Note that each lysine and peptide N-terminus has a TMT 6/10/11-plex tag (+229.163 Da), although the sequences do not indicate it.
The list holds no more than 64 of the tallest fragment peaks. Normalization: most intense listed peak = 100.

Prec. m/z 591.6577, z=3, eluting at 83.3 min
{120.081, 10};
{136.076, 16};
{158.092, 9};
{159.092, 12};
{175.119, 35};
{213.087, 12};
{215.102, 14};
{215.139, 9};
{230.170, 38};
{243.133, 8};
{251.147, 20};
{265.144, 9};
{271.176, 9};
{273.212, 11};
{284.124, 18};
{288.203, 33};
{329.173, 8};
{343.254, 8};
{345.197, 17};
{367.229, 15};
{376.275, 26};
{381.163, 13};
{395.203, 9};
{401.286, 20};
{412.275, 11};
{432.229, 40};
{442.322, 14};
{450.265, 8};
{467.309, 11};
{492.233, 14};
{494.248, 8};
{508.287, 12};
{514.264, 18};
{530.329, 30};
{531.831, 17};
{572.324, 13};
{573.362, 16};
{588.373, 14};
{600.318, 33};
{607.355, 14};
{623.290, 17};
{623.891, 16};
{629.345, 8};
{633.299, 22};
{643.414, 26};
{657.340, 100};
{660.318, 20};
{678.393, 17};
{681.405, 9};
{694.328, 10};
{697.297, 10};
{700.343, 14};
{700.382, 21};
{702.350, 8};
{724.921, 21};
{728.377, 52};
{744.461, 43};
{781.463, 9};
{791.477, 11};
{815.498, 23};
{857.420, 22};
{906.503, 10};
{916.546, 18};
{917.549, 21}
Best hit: DSPAGAETATLELLR
Confidence: confident, 99%
Modifications: only the fixed ones
Calculated monoisotopic mass: 1771.9519 Da
Precursor mass error: -0.3 ppm
Bonds covered: 13 of 14
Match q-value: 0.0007
Organism: Drosophila melanogaster
Observed mass: 1771.951 Da
Identified fragments:
ion	m/z
y(1)-NH3	158.092
y(1)	175.119
int(TL)	215.139
tag ion	230.170
int(LE)	243.133
y(2)-NH3	271.176
y(2)	288.203
b(1)	345.197
y(3)	401.286
b(2)	432.229
y(8)-NH3++	450.265
y(4)	530.329
a(4)	572.324
b(4)	600.318
a(5)	629.345
y(5)	643.414
b(5)	657.340
a(6)	700.382
b(6)	728.377
y(6)	744.461
y(7)	815.498
b(7)	857.420
y(8)	916.546
y(8) M+1	917.549

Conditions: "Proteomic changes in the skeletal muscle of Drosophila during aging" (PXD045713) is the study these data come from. Organism(s): Drosophila melanogaster. Recorded for this sample: run type: fraction series; strain: w1118; material: thorax (skeletal muscle), male; mixed conditions: age 1 week and 8 weeks; fraction: 7. The digesting enzyme was trypsin. Spectra from Orbitrap Fusion, fragmentation method HCD.